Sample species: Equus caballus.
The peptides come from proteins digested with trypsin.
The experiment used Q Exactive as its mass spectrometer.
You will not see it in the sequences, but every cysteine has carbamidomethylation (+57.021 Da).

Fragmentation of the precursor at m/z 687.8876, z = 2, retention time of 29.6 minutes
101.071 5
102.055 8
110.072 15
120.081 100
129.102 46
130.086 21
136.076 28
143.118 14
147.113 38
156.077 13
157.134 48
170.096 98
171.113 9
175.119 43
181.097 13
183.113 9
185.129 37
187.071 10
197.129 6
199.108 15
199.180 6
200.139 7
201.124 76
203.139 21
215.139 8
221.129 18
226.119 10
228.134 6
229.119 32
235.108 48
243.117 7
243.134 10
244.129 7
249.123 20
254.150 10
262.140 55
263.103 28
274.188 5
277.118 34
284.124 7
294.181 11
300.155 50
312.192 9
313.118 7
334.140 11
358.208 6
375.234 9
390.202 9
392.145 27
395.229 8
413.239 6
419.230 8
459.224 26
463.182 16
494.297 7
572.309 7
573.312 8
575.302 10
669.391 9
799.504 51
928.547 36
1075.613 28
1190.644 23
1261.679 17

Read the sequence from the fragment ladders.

The neutral mass is 1373.761 Da for the 2+ precursor at m/z 687.8876.

We read the y series from the C-terminus, starting from water plus a proton (19.018):
y1 175.119: +156.101 = R
y2 274.188: +99.069 = V
y3 375.234: +101.046 = T
y(n) 799.504: +424.270 = an unresolved gap
y(n) 928.547: +129.043 = E
y(n) 1075.613: +147.066 = F
y(n) 1190.644: +115.031 = D
y(n) 1261.679: +71.035 = A
What is left from the last y ion to MH+: 113.09 = L/I

Stepping through the b ions from the N-terminus, beginning from a proton (1.007):
b2 185.129: +184.122 = a gap (could be A + L/I, in either order)
b3 300.155: +115.026 = D

These singly charged ions give only part of the sequence: LADFE[424.270]TVR. Each L may be isoleucine.

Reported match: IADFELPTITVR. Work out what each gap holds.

424.270: LPTI, 424.269 by calculation
Total: 1373.755 Da calculated, 1373.761 Da from the precursor.

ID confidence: 0.99
Fragment matches: Imm-F at 120.08 | y7 at 799.50 | b3 at 300.16 | a2 at 157.13 | y1 at 175.12 | b2 at 185.13 | y8 at 928.55 | y9 at 1075.61 | internal DFE at 392.15 | y10 at 1190.64 | y11 at 1261.68 | internal ADFE at 463.18 | internal LPT-H2O at 294.18 | internal ADF at 334.14 | internal LPT at 312.19 | y3 at 375.23 | y6-NH3 at 669.39 | internal FEL at 390.20 | Imm-E at 102.06 | y3-NH3 at 358.21 | internal PTIT at 413.24 | y2 at 274.19